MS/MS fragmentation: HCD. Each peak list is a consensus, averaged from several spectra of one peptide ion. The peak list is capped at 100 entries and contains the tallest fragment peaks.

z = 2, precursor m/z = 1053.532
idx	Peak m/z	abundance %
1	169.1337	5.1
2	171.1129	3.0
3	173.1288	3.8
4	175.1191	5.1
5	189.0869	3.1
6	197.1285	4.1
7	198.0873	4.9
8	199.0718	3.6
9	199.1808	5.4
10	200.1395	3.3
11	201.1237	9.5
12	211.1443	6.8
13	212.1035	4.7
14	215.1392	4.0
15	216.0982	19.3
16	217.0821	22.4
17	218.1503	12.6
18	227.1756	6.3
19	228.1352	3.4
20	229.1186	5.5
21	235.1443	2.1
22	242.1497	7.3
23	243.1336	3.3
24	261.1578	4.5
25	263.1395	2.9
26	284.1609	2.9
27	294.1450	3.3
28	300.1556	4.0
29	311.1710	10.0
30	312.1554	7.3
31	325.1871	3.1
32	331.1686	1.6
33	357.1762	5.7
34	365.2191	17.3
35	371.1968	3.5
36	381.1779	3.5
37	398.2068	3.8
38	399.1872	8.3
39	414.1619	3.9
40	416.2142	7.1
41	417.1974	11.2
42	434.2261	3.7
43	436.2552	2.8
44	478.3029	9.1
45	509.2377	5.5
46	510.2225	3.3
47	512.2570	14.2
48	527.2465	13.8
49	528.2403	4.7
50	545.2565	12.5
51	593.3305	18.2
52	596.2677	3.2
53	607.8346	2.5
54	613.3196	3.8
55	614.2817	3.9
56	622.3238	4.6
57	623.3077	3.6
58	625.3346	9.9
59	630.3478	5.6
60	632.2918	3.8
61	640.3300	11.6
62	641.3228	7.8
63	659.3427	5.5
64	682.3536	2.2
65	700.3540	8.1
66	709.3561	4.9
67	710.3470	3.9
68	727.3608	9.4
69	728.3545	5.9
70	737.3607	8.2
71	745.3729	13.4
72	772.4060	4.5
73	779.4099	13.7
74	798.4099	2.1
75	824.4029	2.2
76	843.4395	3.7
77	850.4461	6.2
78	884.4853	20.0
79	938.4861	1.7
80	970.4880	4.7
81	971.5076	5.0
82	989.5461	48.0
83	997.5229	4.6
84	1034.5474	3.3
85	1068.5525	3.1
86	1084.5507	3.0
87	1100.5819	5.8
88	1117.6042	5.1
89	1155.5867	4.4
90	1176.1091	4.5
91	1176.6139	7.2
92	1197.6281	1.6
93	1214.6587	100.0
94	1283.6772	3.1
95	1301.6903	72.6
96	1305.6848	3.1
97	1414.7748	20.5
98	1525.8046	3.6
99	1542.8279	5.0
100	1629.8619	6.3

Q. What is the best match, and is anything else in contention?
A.
1) M[+15.9949]SELSQLSPQPLWDIFAK (prob. 0.99)

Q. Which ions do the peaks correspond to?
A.
y2: 218.1503
y3: 365.2191
y4: 478.3029
y5: 593.3305
y6: 779.4099
y8: 989.5461
y9: 1117.6042
y10: 1214.6587
y10^2+: 607.8346
y11: 1301.6903
y12: 1414.7748
y13: 1542.8279
y14: 1629.8619
y2-18: 200.1395
y2-17: 201.1237
y9-17: 1100.5819
y10-17: 1197.6281
y11-18: 1283.6772
y13-17: 1525.8046
internal-SE-28: 189.0869
internal-SQ-18: 198.0873
internal-SE-18: 199.0718
internal-PL: 211.1443
internal-EL-28: 215.1392
internal-SQ: 216.0982
internal-SE: 217.0821
internal-DI: 229.1186
internal-QL: 242.1497
internal-EL: 243.1336
internal-IF: 261.1578
internal-SQLS: 416.2142
internal-SELS: 417.1974
internal-PQPL: 436.2552
internal-PLWD: 512.2570
internal-PLWDI: 625.3346
internal-PQPLWD: 737.3607
internal-PLWDIF: 772.4060

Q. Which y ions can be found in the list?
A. y2, y3, y4, y5, y6, y8, y9, y10, y11, y12, y13 and y14.

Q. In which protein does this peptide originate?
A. Cytosol non-specific dipeptidase (pepD, P15288), residues 1 to 18.